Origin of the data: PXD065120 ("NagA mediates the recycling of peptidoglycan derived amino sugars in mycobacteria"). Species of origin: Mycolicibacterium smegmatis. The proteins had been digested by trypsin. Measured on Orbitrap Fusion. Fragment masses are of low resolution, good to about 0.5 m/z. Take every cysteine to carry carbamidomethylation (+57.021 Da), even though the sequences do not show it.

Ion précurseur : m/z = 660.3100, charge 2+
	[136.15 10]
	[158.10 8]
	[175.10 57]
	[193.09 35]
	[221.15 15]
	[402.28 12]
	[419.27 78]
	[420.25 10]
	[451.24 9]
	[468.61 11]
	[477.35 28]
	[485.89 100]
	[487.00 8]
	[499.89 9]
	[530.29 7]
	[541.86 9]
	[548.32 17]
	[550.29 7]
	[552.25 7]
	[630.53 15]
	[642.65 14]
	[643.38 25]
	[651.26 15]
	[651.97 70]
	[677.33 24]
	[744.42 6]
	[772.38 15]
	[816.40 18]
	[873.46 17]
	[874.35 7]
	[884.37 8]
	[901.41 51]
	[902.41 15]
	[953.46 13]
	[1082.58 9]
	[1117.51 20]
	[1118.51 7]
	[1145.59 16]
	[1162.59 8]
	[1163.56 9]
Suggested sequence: GYEHREEPFR
P(correct): 0.99
Could also be: none found
Calculated monoisotopic mass: 1318.6054 Da; Precursor error: -0.0 ppm; Backbone bonds with an ion: 7 of 9; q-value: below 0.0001; Protein match: Orotate phosphoribosyltransferase (pyrE, I7GB03); Precursor neutral mass: 1318.605 Da; Order not shown by the fragments: G1-Y2, H4-R5
Assigned peaks:
y7++ 485.89
y3 419.27
y1 175.10
b7 901.41
a2 193.09
b5 643.38
y5 677.33
a9 1117.51
y6-NH3 816.40
a7 873.46
y4 548.32
b9 1145.59
b2 221.15
precursor-H2O++ 651.26
b6 772.38
b7 isotope 902.41
y7-NH3 953.46
y3-NH3 402.28
imm. Y 136.15
y3 isotope 420.25
b7++ 451.24
b8++ 499.89
y8-NH3 1082.58
b7-NH3 884.37
y1-NH3 158.10
y8++ 550.29
y4-H2O 530.29
a6 744.42